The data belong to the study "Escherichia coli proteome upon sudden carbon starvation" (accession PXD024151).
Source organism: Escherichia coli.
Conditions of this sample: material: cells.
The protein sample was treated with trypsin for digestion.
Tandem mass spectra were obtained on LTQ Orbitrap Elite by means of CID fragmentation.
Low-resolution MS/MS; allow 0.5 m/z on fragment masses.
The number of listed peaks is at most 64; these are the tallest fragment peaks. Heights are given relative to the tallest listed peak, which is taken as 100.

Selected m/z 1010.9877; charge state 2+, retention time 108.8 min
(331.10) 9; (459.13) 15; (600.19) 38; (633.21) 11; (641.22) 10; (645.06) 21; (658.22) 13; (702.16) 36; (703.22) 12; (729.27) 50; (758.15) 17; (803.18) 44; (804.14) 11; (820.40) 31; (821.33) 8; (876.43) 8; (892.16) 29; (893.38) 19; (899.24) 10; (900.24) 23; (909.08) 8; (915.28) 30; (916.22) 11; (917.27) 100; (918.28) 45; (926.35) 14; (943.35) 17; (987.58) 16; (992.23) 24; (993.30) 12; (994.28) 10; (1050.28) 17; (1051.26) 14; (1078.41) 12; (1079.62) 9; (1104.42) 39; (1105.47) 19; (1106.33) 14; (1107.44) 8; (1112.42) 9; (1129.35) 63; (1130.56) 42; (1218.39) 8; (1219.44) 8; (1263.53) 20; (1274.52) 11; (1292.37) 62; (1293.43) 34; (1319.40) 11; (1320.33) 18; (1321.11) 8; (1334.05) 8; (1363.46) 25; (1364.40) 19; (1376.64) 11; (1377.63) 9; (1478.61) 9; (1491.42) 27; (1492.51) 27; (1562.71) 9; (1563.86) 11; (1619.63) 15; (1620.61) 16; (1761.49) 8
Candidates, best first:
1) MQAAGAQAYLVNTGWN(-nh3)GTGK [moderate, 70%]
Neutral mass: 2019.961 Da
Peak identities:
331.10	b3
459.13	y5 or b5
641.22	b7-NH3
645.06	y6
658.22	b7
702.16	y7
703.22	y7 13C
729.27	b8
803.18	y8
804.14	y8 13C
892.16	b9
899.24	y9-H2O
900.24	y9-NH3
917.27	y9
918.28	y9 13C
1104.42	b11
1105.47	b11 13C
1112.42	y11-NH3
1129.35	y11
1218.39	b12
1274.52	y12-H2O
1292.37	y12
1293.43	y12 13C
1319.40	b13
1363.46	y13
1364.40	y13 13C
1491.42	y14
1492.51	y14 13C
1562.71	y15 or b15
1619.63	y16
1620.61	y16 13C
1761.49	y18